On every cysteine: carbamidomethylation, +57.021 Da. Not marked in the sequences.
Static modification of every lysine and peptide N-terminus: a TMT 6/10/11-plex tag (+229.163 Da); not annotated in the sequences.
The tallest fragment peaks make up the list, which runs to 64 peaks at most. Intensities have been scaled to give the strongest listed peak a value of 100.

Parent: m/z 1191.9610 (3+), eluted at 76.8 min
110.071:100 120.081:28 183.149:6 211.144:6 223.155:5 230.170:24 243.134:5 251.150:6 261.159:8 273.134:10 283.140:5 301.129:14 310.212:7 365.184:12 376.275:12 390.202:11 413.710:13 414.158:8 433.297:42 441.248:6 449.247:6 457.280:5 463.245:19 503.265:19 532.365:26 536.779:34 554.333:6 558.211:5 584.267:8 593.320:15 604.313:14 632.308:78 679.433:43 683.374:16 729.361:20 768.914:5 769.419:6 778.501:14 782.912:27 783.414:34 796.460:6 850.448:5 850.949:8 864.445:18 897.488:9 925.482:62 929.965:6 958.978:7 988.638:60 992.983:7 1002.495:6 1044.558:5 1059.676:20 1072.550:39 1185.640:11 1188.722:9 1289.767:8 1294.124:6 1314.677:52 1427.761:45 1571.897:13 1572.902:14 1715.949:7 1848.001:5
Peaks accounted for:
110.071  immonium H
120.081  immonium F
183.149  int PL-CO
211.144  int PL
223.155  int IH-CO
230.170  intact tag
243.134  int LE
251.150  int IH
261.159  int FL
273.134  int HY-CO
283.140  int PNA
301.129  int HY
310.212  int PLV
376.275  y1
390.202  int FLE
433.297  y2
441.248  int PPVF
457.280  int PVFL
503.265  b3
532.365  y3
554.333  int PPVFL
584.267  int PNATEA
604.313  a4
632.308  b4
679.433  y4
683.374  int PPVFLE
729.361  b5
778.501  y5
782.912  b12^2
783.414  b12^2 iso1
864.445  b13^2
897.488  a7
925.482  b7
929.965  b14^2
988.638  y7
992.983  b16-H2O^2
1044.558  a8
1059.676  y8
1072.550  b8
1185.640  b9
1188.722  y9
1289.767  y10
1314.677  b10
1427.761  b11
1571.897  y13
1572.902  y13 iso1
1715.949  y15
Candidate peptides:
  GSEEPPVFLEIHYMGSPNATEAPLVFVGK (secure, 99%)
Formula: C159[13C]8H255N35[15N]2O47S
Precursor mass error: -0.5 ppm
Matched intensity: 86%
Cleavages seen: 21 of 28
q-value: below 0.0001
Protein match: Cytosol aminopeptidase (Lap3, Q9CPY7)

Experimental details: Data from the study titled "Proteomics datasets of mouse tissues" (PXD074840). The origin of the sample is Mus musculus. Sample conditions: strain: C57BL/6N; sex: male and female mixed in TMT set. Digestion enzyme: trypsin. The instrument in this experiment was Orbitrap Exploris 240; ions were fragmented by HCD.